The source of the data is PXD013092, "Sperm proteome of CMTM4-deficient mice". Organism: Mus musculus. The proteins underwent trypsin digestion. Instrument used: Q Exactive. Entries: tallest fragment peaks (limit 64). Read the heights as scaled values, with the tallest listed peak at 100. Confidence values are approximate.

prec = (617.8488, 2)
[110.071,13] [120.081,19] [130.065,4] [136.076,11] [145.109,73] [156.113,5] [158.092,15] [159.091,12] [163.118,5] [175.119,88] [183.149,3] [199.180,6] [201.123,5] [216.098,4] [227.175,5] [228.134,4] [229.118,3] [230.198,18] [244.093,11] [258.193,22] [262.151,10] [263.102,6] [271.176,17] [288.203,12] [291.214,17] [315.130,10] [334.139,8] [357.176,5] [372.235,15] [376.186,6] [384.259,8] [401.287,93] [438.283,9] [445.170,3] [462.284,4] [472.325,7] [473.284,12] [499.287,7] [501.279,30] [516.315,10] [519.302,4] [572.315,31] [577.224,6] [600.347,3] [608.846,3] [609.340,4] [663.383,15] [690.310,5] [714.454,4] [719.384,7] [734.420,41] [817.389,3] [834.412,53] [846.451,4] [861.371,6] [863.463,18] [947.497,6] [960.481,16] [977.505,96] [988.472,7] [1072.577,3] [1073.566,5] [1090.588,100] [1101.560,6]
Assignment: [iTRAQ4plex]-INEAFDLLR
Probability correct: 0.99
Other candidates: none in contention
Elemental formula: C53[13C]3H91N14[15N]O16
Precursor error: -0.7 ppm
Share of listed intensity explained: 75%
Bond coverage: 8 of 8
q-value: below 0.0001
Neutral mass: 1233.683 Da
Fragment annotation:
mz,ion
175.119,y1+
288.203,y2+
401.287,y3+
516.315,y4+
663.383,y5+
734.420,y6+
863.463,y7+
977.505,y8+
258.193,b1+
372.235,b2+
501.279,b3+
572.315,b4+
719.384,b5+
834.412,b6+
947.497,b7+
158.092,y1-NH3+
271.176,y2-NH3+
384.259,y3-NH3+
499.287,y4-NH3+
960.481,y8-NH3+
817.389,b6-NH3+
230.198,a1+
473.284,a3+
608.846,precursor-H2O++
609.340,precursor-NH3++
199.180,int(LL-CO)
201.123,int(DL-CO)
216.098,int(NE-CO)
227.175,int(LL)
229.118,int(DL)
244.093,int(NE)
263.102,int(FD)
315.130,int(NEA)
334.139,int(AFD)
376.186,int(FDL)
120.081,F immonium
145.109,intact tag